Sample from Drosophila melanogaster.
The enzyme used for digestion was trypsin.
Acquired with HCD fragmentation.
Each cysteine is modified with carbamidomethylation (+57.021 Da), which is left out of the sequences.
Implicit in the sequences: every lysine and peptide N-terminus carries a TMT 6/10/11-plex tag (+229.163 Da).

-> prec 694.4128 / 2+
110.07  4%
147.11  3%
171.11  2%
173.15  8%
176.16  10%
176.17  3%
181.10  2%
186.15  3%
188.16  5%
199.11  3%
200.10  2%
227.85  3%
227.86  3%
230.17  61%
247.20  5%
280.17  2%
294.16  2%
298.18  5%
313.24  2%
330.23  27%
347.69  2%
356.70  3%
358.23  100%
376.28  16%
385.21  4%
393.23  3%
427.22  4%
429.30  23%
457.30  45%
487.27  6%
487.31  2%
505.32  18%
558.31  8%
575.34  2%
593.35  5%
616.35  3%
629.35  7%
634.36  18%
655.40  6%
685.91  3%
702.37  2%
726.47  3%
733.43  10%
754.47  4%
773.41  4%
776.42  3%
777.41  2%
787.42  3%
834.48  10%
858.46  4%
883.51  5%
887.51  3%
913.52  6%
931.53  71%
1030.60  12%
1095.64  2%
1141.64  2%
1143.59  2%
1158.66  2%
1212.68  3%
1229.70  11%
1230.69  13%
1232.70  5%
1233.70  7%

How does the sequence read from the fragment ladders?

Precursor at m/z 694.4128 and 2+, hence neutral mass 1386.811 Da.

y series, read from the C-terminus, beginning at water plus a proton (19.018):
y1 376.28: +357.26 = K(+229.16)
y2 505.32: +129.04 = E
y3 634.36: +129.04 = E
y4 733.43: +99.07 = V
y5 834.48: +101.05 = T
y6 931.53: +97.05 = P
y7 1030.60: +99.07 = V
The gap from the last y ion to the whole peptide (MH+) is 357.22, which corresponds to Q with the terminal +229.16

b series (read from the N-terminus; start 1.007, a proton):
b1 358.23: +357.22 = Q with the terminal +229.16
b2 457.30: +99.07 = V
b4 655.40: +198.10 = a gap that could be P + T
b5 754.47: +99.07 = V
b6 883.51: +129.04 = E
Last b -> MH+ - H2O (whole peptide): 486.30 = a gap that could be E + K(+229.16)

For the matched peptide, QVPTVEEK, the calculated mass is 1386.812 Da.

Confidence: 99%
Labelled peaks: 171.11 is int. PT-CO; 181.10 is int. PT-H2O; 199.11 is int. PT; 230.17 is whole tag; 280.17 is int. VPT-H2O; 298.18 is int. VPT; 330.23 is a1; 358.23 is b1; 376.28 is y1; 427.22 is int. PTVE; 429.30 is a2; 457.30 is b2; 487.31 is y2-H2O; 505.32 is y2; 616.35 is y3-H2O; 634.36 is y3; 655.40 is b4; 685.91 is p-NH3++; 726.47 is a5; 733.43 is y4; 754.47 is b5; 834.48 is y5; 883.51 is b6; 913.52 is y6-H2O; 931.53 is y6; 1030.60 is y7